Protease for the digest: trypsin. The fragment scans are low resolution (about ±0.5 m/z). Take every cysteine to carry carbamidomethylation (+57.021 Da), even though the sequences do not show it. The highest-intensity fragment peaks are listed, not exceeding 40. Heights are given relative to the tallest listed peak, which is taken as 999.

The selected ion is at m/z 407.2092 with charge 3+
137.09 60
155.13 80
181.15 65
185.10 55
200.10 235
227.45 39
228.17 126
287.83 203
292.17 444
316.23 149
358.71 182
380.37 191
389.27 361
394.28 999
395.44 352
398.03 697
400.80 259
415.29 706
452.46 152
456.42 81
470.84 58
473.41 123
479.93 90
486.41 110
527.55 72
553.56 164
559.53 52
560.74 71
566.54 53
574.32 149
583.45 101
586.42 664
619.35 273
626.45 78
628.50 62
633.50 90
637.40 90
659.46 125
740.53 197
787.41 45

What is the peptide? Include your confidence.
EIHEQPAVMR[+10.0083] [99%]

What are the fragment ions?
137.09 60 unassigned
155.13 80 unassigned
181.15 65 unassigned
185.10 55 y1
200.10 235 unassigned
227.45 39 unassigned
228.17 126 unassigned
287.83 203 unassigned
292.17 444 y5^2
316.23 149 y2
358.71 182 unassigned
380.37 191 b3
389.27 361 unassigned
394.28 999 b7-18^2
395.44 352 unassigned
398.03 697 unassigned
400.80 259 unassigned
415.29 706 y3
452.46 152 unassigned
456.42 81 unassigned
470.84 58 unassigned
473.41 123 unassigned
479.93 90 unassigned
486.41 110 y4
527.55 72 unassigned
553.56 164 unassigned
559.53 52 unassigned
560.74 71 unassigned
566.54 53 unassigned
574.32 149 unassigned
583.45 101 y5
586.42 664 unassigned
619.35 273 b5-18
626.45 78 unassigned
628.50 62 unassigned
633.50 90 unassigned
637.40 90 b5
659.46 125 unassigned
740.53 197 unassigned
787.41 45 b7-18

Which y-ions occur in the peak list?
y1, y2, y3, y4 and y5.

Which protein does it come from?
Glutamine--fructose-6-phosphate aminotransferase [isomerizing] (glmS, P64227), residues 256 to 265.